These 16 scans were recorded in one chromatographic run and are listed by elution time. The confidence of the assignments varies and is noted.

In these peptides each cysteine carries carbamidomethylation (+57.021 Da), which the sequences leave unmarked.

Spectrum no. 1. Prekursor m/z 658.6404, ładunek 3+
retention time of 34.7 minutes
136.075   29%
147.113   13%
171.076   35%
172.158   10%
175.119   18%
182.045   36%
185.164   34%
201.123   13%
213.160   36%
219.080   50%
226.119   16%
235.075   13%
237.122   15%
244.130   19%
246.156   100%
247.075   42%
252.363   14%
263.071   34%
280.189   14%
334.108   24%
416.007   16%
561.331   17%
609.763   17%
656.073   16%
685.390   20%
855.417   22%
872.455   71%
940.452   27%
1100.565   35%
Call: DM[+15.9949]AATYGFDISQPAKDAR at M+1 - likely
Peak identities:
136.075   29% Y immonium
147.113   13% ?
171.076   35% ?
172.158   10% ?
175.119   18% y1
182.045   36% ?
185.164   34% ?
201.123   13% int. IS
213.160   36% ?
219.080   50% int. M[+15.9949]A
226.119   16% int. QP
235.075   13% a2
237.122   15% ?
244.130   19% int. KD
246.156   100% y2
247.075   42% ?
252.363   14% ?
263.071   34% b2
280.189   14% ?
334.108   24% b3
416.007   16% ?
561.331   17% ?
609.763   17% ?
656.073   16% ?
685.390   20% ?
855.417   22% y8-17
872.455   71% y8
940.452   27% ?
1100.565   35% y10

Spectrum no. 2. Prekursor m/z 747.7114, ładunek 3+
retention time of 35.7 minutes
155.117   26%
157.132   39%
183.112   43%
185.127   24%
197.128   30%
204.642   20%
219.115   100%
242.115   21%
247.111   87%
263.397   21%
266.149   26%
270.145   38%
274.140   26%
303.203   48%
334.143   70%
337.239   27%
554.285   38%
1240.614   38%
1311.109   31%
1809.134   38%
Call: M[+15.9949]VSPLVDEIAEEHDEVKVGK at M+1 - possible
Peak identities:
155.117   26% ?
157.132   39% int. IA-28
183.112   43% b2-64
185.127   24% int. IA
197.128   30% ?
204.642   20% ?
219.115   100% a2
242.115   21% ?
247.111   87% b2
263.397   21% ?
266.149   26% ?
270.145   38% b3-64
274.140   26% ?
303.203   48% y3
334.143   70% b3
337.239   27% ?
554.285   38% int. PLVDE
1240.614   38% y11
1311.109   31% ?
1809.134   38% ?

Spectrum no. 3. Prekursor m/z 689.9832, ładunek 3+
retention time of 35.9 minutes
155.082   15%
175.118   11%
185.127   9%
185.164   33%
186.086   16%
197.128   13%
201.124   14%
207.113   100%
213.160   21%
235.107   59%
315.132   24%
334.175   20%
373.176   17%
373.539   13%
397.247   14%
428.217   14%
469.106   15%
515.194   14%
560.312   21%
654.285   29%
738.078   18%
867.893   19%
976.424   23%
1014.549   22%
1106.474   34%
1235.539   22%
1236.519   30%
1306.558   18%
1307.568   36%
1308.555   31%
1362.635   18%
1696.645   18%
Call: SFVAGADIAEMADDN[+0.9840]KAEGR - probable
Species: Pseudoramibacter alactolyticus
Peak identities:
155.082   15% ?
175.118   11% y1
185.127   9% int. IA
185.164   33% ?
186.086   16% ?
197.128   13% ?
201.124   14% ?
207.113   100% a2
213.160   21% ?
235.107   59% b2
315.132   24% int. AGAD
334.175   20% b3
373.176   17% ?
373.539   13% ?
397.247   14% ?
428.217   14% ?
469.106   15% ?
515.194   14% ?
560.312   21% y5
654.285   29% y12^2
738.078   18% ?
867.893   19% y17^2
976.424   23% y9
1014.549   22% ?
1106.474   34% ?
1235.539   22% ?
1236.519   30% y11
1306.558   18% ?
1307.568   36% y12
1308.555   31% ?
1362.635   18% ?
1696.645   18% ?

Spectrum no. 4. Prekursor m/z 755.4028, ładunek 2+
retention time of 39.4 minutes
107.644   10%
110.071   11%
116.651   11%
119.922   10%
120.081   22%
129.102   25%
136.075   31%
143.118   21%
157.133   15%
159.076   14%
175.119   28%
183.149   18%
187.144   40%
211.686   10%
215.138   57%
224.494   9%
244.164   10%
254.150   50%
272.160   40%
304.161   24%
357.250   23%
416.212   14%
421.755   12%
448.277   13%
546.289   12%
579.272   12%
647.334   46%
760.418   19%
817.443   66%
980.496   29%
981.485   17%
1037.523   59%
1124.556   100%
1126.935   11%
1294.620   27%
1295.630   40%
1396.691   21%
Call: ITGLSGYGITIEER at M+1 - confident
Species: Pseudoramibacter alactolyticus
Peak identities:
107.644   10% ?
110.071   11% ?
116.651   11% ?
119.922   10% ?
120.081   22% ?
129.102   25% ?
136.075   31% Y immonium
143.118   21% ?
157.133   15% ?
159.076   14% int. TG
175.119   28% y1
183.149   18% ?
187.144   40% a2
211.686   10% ?
215.138   57% b2
224.494   9% ?
244.164   10% a3
254.150   50% b3-18
272.160   40% b3
304.161   24% y2
357.250   23% ?
416.212   14% ?
421.755   12% ?
448.277   13% ?
546.289   12% y4
579.272   12% ?
647.334   46% y5
760.418   19% y6
817.443   66% y7
980.496   29% y8
981.485   17% ?
1037.523   59% y9
1124.556   100% y10
1126.935   11% ?
1294.620   27% ?
1295.630   40% ?
1396.691   21% ?

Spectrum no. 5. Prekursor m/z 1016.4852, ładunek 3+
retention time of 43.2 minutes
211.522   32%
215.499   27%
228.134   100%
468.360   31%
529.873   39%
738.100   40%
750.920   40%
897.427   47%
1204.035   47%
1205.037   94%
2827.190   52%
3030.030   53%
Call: LNINAIGGPCTSYELADKDDSAVTFCGR at M+3 - possible
Peak identities:
211.522   32% ?
215.499   27% ?
228.134   100% b2
468.360   31% ?
529.873   39% ?
738.100   40% ?
750.920   40% ?
897.427   47% y8
1204.035   47% ?
1205.037   94% ?
2827.190   52% ?
3030.030   53% ?

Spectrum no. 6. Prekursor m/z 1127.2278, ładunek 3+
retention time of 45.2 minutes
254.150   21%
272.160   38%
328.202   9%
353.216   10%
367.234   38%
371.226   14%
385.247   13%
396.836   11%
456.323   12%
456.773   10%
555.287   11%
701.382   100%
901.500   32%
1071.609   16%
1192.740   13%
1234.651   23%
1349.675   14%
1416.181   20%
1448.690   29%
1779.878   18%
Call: ALSLVPIHEEM[+15.9949]HQVENWDYAVTVPVKDDK at M+1 - possible or ALSLVPIHEEM[+15.9949]HQVEN[+0.9840]WDYAVTVPVKDDK - unlikely or ALSLVPIHEEMHQVENW[+15.9949]DYAVTVPVKDDK at M+1 - unlikely or ALSLVPIH[+15.9949]EEMHQVENWDYAVTVPVKDDK at M+1 - unlikely
Peak identities, assuming the first:
254.150   21% b3-18
272.160   38% b3
328.202   9% ?
353.216   10% ?
367.234   38% b4-18
371.226   14% int. AVTV
385.247   13% b4
396.836   11% ?
456.323   12% ?
456.773   10% ?
555.287   11% ?
701.382   100% y6
901.500   32% y8
1071.609   16% y10
1192.740   13% ?
1234.651   23% y11
1349.675   14% y12
1416.181   20% ?
1448.690   29% ?
1779.878   18% ?

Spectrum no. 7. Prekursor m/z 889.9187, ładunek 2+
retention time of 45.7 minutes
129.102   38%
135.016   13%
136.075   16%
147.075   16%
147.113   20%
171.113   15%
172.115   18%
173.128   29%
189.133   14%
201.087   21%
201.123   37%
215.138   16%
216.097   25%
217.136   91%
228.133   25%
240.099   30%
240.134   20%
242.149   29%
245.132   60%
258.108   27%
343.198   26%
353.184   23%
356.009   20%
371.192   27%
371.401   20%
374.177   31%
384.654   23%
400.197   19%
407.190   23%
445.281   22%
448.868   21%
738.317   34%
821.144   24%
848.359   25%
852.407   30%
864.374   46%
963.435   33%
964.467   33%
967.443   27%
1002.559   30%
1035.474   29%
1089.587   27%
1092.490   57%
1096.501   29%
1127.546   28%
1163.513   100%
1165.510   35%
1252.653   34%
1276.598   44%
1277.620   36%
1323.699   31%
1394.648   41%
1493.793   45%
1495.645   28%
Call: MLEQLAEVDDNLMEK at M+1 - probable
Species: Pseudoramibacter alactolyticus
Peak identities:
129.102   38% y1-18
135.016   13% ?
136.075   16% ?
147.075   16% ?
147.113   20% y1
171.113   15% ?
172.115   18% ?
173.128   29% ?
189.133   14% ?
201.087   21% ?
201.123   37% ?
215.138   16% ?
216.097   25% ?
217.136   91% a2
228.133   25% ?
240.099   30% ?
240.134   20% ?
242.149   29% ?
245.132   60% b2
258.108   27% ?
343.198   26% ?
353.184   23% ?
356.009   20% ?
371.192   27% int. LEQ
371.401   20% ?
374.177   31% b3
384.654   23% ?
400.197   19% ?
407.190   23% y3
445.281   22% ?
448.868   21% ?
738.317   34% ?
821.144   24% ?
848.359   25% ?
852.407   30% ?
864.374   46% y7
963.435   33% y8
964.467   33% ?
967.443   27% ?
1002.559   30% ?
1035.474   29% ?
1089.587   27% ?
1092.490   57% y9
1096.501   29% ?
1127.546   28% ?
1163.513   100% y10
1165.510   35% ?
1252.653   34% ?
1276.598   44% y11
1277.620   36% ?
1323.699   31% ?
1394.648   41% ?
1493.793   45% ?
1495.645   28% ?

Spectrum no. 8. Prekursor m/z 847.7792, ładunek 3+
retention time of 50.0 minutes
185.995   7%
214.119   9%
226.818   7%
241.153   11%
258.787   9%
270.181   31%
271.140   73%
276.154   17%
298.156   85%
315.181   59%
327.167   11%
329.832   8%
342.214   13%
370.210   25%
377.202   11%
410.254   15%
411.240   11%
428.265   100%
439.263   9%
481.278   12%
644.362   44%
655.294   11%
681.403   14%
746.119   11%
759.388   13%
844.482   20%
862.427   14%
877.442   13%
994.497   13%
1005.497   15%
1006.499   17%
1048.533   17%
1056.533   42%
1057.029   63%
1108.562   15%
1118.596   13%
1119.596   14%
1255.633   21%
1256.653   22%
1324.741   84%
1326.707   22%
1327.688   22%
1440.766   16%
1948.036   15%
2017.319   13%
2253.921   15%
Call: WKIPTQCSVLAHIQTQMGAIEK at M+2 - probable
Species: Pseudoramibacter alactolyticus
Peak identities:
185.995   7% ?
214.119   9% ?
226.818   7% ?
241.153   11% ?
258.787   9% ?
270.181   31% ?
271.140   73% ?
276.154   17% y2
298.156   85% b2-17
315.181   59% b2
327.167   11% int. PTQ
329.832   8% ?
342.214   13% ?
370.210   25% ?
377.202   11% ?
410.254   15% b3-18
411.240   11% b3-17
428.265   100% b3
439.263   9% ?
481.278   12% ?
644.362   44% ?
655.294   11% ?
681.403   14% ?
746.119   11% ?
759.388   13% b13-17^2
844.482   20% ?
862.427   14% ?
877.442   13% y8
994.497   13% ?
1005.497   15% y9
1006.499   17% y9 13C
1048.533   17% ?
1056.533   42% y19^2
1057.029   63% y19^2 13C
1108.562   15% ?
1118.596   13% y10
1119.596   14% y10 13C
1255.633   21% y11
1256.653   22% ?
1324.741   84% ?
1326.707   22% ?
1327.688   22% ?
1440.766   16% ?
1948.036   15% ?
2017.319   13% ?
2253.921   15% ?

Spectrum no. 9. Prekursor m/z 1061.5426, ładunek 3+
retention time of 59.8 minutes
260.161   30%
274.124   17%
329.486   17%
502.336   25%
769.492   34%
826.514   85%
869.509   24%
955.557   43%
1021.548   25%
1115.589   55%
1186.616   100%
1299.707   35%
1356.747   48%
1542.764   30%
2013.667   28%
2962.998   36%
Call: TIDPN[+0.9840]NLEETKAALEWGIACEGPAVIITR - unlikely or TIDPNNLEETKAALEWGIACEGPAVIITR at M+1 - unlikely or TIDPNN[+0.9840]LEETKAALEWGIACEGPAVIITR - unlikely
Species: Pseudoramibacter alactolyticus
Peak identities, assuming the first:
260.161   30% ?
274.124   17% ?
329.486   17% ?
502.336   25% y4
769.492   34% y7
826.514   85% y8
869.509   24% ?
955.557   43% y9
1021.548   25% ?
1115.589   55% y10
1186.616   100% y11
1299.707   35% y12
1356.747   48% ?
1542.764   30% ?
2013.667   28% ?
2962.998   36% ?

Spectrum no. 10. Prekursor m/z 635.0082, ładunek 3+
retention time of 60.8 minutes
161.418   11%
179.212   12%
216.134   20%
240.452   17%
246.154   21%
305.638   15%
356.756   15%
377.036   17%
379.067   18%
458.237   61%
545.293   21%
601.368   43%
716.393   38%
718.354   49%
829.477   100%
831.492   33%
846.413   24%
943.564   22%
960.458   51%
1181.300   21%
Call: RAETPYQNIIDLLEAR at M+1 - confident
Species: Pseudoramibacter alactolyticus
Peak identities:
161.418   11% ?
179.212   12% ?
216.134   20% ?
240.452   17% ?
246.154   21% y2
305.638   15% ?
356.756   15% ?
377.036   17% ?
379.067   18% ?
458.237   61% b4
545.293   21% ?
601.368   43% y5
716.393   38% y6
718.354   49% b6
829.477   100% y7
831.492   33% ?
846.413   24% b7
943.564   22% ?
960.458   51% b8
1181.300   21% ?

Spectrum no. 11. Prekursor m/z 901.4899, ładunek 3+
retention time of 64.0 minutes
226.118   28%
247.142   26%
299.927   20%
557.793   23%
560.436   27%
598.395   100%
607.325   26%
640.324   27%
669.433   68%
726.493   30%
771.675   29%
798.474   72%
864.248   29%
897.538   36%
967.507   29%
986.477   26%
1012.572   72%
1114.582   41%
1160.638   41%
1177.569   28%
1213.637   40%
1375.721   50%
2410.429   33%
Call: LGPVNKETQFVLDTFDVEAPQLIK at M+1 - probable
Species: Pseudoramibacter alactolyticus
Peak identities:
226.118   28% int. PQ
247.142   26% int. FV
299.927   20% ?
557.793   23% b10^2
560.436   27% ?
598.395   100% y5
607.325   26% b11^2
640.324   27% ?
669.433   68% y6
726.493   30% ?
771.675   29% ?
798.474   72% y7
864.248   29% ?
897.538   36% y8
967.507   29% b9
986.477   26% ?
1012.572   72% y9
1114.582   41% b10
1160.638   41% ?
1177.569   28% ?
1213.637   40% b11
1375.721   50% y12
2410.429   33% ?

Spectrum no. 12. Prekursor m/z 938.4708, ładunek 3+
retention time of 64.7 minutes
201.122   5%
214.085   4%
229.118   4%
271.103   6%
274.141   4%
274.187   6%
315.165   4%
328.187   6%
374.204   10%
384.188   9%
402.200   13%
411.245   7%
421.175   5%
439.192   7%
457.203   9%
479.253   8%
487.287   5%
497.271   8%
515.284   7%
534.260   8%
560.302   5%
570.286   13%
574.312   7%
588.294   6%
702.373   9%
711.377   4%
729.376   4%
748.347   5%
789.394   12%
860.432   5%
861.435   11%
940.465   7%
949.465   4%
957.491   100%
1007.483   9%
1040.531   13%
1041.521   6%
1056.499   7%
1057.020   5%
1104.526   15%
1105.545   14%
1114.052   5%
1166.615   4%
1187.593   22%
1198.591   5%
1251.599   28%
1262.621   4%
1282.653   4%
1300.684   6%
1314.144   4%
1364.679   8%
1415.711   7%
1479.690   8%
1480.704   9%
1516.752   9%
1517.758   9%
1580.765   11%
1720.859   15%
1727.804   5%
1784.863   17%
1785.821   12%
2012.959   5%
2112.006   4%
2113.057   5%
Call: SVSGSGLIVDIGFTDIFM[+15.9949]PASQYHVR at M+1 - confident
Species: Pseudoramibacter alactolyticus
Peak identities:
201.122   5% int. DI-28
214.085   4% ?
229.118   4% int. DI
271.103   6% ?
274.141   4% b3
274.187   6% y2
315.165   4% int. GSGL
328.187   6% int. IVD
374.204   10% ?
384.188   9% int. PASQ
402.200   13% ?
411.245   7% y3
421.175   5% int. GFTD
439.192   7% ?
457.203   9% b6-18
479.253   8% y8^2
487.287   5% ?
497.271   8% ?
515.284   7% ?
534.260   8% ?
560.302   5% a7
570.286   13% b7-18
574.312   7% y4
588.294   6% b7
702.373   9% y5
711.377   4% ?
729.376   4% ?
748.347   5% ?
789.394   12% y6
860.432   5% y7
861.435   11% y7 13C
940.465   7% y8-17
949.465   4% y16^2
957.491   100% y8
1007.483   9% ?
1040.531   13% y9-64
1041.521   6% ?
1056.499   7% y18^2
1057.020   5% ?
1104.526   15% y9
1105.545   14% ?
1114.052   5% ?
1166.615   4% ?
1187.593   22% y10-64
1198.591   5% ?
1251.599   28% y10
1262.621   4% ?
1282.653   4% ?
1300.684   6% y11-64
1314.144   4% ?
1364.679   8% y11
1415.711   7% y12-64
1479.690   8% y12
1480.704   9% y12 13C
1516.752   9% y13-64
1517.758   9% y13-64 13C
1580.765   11% y13
1720.859   15% ?
1727.804   5% y14
1784.863   17% y15
1785.821   12% ?
2012.959   5% y17
2112.006   4% y18
2113.057   5% ?

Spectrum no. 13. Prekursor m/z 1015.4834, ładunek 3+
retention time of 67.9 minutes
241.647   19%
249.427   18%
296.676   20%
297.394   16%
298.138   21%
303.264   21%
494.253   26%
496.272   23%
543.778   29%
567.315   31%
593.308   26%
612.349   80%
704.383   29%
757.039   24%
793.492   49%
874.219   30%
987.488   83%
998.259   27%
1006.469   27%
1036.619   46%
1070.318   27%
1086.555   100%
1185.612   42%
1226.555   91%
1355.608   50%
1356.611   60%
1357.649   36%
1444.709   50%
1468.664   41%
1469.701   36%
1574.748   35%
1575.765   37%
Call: RLINDPYDVVEEMLEGYCAAHASYVK at M+2 - probable
Species: Pseudoramibacter alactolyticus
Peak identities:
241.647   19% ?
249.427   18% ?
296.676   20% ?
297.394   16% ?
298.138   21% ?
303.264   21% ?
494.253   26% b8^2
496.272   23% y4
543.778   29% b9^2
567.315   31% y5
593.308   26% b10^2
612.349   80% b5
704.383   29% y6
757.039   24% ?
793.492   49% ?
874.219   30% ?
987.488   83% b8
998.259   27% ?
1006.469   27% y9
1036.619   46% ?
1070.318   27% ?
1086.555   100% b9
1185.612   42% b10
1226.555   91% y11
1355.608   50% y12
1356.611   60% y12 13C
1357.649   36% ?
1444.709   50% ?
1468.664   41% y13
1469.701   36% ?
1574.748   35% b13
1575.765   37% ?

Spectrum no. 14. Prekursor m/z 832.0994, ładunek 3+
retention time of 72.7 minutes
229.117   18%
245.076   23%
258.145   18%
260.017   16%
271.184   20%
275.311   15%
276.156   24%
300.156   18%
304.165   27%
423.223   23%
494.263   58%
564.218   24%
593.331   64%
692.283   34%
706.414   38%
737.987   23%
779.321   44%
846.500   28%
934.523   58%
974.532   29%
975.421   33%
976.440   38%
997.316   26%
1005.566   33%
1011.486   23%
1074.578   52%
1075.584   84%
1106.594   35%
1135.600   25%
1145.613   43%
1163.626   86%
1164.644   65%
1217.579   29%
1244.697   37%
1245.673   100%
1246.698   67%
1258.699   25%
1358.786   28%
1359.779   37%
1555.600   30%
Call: YGDEVQSPVIELGTADILVAFEK at M+1 - confident
Species: Pseudoramibacter alactolyticus
Peak identities:
229.117   18% int. EV
245.076   23% int. DE
258.145   18% y2-18
260.017   16% ?
271.184   20% ?
275.311   15% ?
276.156   24% y2
300.156   18% int. ELG
304.165   27% ?
423.223   23% y3
494.263   58% y4
564.218   24% ?
593.331   64% y5
692.283   34% b6
706.414   38% y6
737.987   23% ?
779.321   44% b7
846.500   28% ?
934.523   58% y8
974.532   29% ?
975.421   33% ?
976.440   38% ?
997.316   26% ?
1005.566   33% y9
1011.486   23% ?
1074.578   52% ?
1075.584   84% ?
1106.594   35% y10
1135.600   25% ?
1145.613   43% y11-18
1163.626   86% y11
1164.644   65% ?
1217.579   29% b11
1244.697   37% ?
1245.673   100% ?
1246.698   67% ?
1258.699   25% y12-18
1358.786   28% ?
1359.779   37% ?
1555.600   30% ?

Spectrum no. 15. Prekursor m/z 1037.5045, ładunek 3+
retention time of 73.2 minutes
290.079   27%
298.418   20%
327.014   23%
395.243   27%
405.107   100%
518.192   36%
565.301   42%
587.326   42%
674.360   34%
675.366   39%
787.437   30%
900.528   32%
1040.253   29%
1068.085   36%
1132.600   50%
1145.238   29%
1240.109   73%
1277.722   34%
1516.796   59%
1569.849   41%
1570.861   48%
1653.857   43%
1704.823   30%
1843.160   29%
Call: CEDLLPDYFGFVHGLVDSQDLSLNISR at M+1 - probable
Species: Pseudoramibacter alactolyticus
Peak identities:
290.079   27% b2
298.418   20% ?
327.014   23% ?
395.243   27% ?
405.107   100% b3
518.192   36% b4
565.301   42% ?
587.326   42% ?
674.360   34% ?
675.366   39% ?
787.437   30% ?
900.528   32% ?
1040.253   29% ?
1068.085   36% ?
1132.600   50% y10
1145.238   29% ?
1240.109   73% y22^2
1277.722   34% ?
1516.796   59% y14
1569.849   41% ?
1570.861   48% ?
1653.857   43% y15
1704.823   30% ?
1843.160   29% ?

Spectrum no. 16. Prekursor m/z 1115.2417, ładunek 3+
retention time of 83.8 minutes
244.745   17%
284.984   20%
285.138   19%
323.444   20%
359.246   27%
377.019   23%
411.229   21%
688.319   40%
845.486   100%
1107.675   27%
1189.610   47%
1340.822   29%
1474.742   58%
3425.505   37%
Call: VADSDLSPDVVITEIGGTVGDIESQPFLEAIR at M+1 - possible
Peak identities:
244.745   17% ?
284.984   20% ?
285.138   19% ?
323.444   20% ?
359.246   27% y3
377.019   23% ?
411.229   21% ?
688.319   40% b7
845.486   100% y7
1107.675   27% ?
1189.610   47% y10
1340.822   29% ?
1474.742   58% y13
3425.505   37% ?

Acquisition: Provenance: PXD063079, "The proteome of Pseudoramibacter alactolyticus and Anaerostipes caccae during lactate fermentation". Organisms in this study: Anaerostipes caccae and Pseudoramibacter alactolyticus. Proteomics of the chain-elongating bacteria Pseudoramibacter alactolyticus and Anaerostipes caccae grown on lactate with added acetate. For P. alactolyticus, the effect of leaving out acetate on the soluble proteome was also tested by comparing cultures grown on lactate with and without acetate. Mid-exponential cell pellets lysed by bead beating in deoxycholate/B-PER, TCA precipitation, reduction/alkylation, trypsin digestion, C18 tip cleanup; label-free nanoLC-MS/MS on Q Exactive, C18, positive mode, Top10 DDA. Recorded for this sample: material: cells; time: mid-exponential phase. The protease here was trypsin. Fragmentation: HCD; instrument: Q Exactive.